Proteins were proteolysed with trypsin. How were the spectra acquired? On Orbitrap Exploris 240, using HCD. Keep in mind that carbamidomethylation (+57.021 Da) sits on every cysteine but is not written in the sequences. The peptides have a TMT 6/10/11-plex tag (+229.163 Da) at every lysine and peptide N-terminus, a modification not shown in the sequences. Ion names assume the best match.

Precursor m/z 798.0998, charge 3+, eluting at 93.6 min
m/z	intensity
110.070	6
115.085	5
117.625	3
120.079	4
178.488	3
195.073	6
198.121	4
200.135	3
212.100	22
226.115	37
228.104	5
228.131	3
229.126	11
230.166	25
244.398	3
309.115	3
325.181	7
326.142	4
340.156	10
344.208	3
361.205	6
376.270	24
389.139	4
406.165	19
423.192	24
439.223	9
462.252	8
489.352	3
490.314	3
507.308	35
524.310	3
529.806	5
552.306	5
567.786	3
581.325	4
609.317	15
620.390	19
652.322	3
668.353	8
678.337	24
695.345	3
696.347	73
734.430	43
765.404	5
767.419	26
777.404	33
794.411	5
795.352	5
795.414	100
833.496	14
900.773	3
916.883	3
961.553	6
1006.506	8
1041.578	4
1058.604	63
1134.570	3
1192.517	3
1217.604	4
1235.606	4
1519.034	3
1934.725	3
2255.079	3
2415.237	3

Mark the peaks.
376.270 → y1 +K
507.308 → y2 +M
620.390 → y3 +I
734.430 → y4 +N
833.496 → y5 +V
961.553 → y6 +Q
1058.604 → y7 +P
529.806 → y7^2+
361.205 → b1 +M
462.252 → b2 +T
609.317 → b3 +F
696.347 → b4 +S
795.414 → b5 +V
1006.506 → b7 +PN
1134.570 → b8 +Q
1235.606 → b9 +T
1041.578 → y7-17
678.337 → b4-18
777.404 → b5-18
1217.604 → b9-18
581.325 → a3
668.353 → a4
767.419 → a5
198.121 → int(PQ-28)
200.135 → int(QV-28)
212.100 → int(PN)
226.115 → int(PQ)
228.131 → int(QV)
325.181 → int(VPQ)
340.156 → int(PNQ)
439.223 → int(VPNQ)
552.306 → int(PQVNI)
120.079 → immonium F
230.166 → intact tag

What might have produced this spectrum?
- MTFSVPNQTVPQVNIMK (confidence 99%)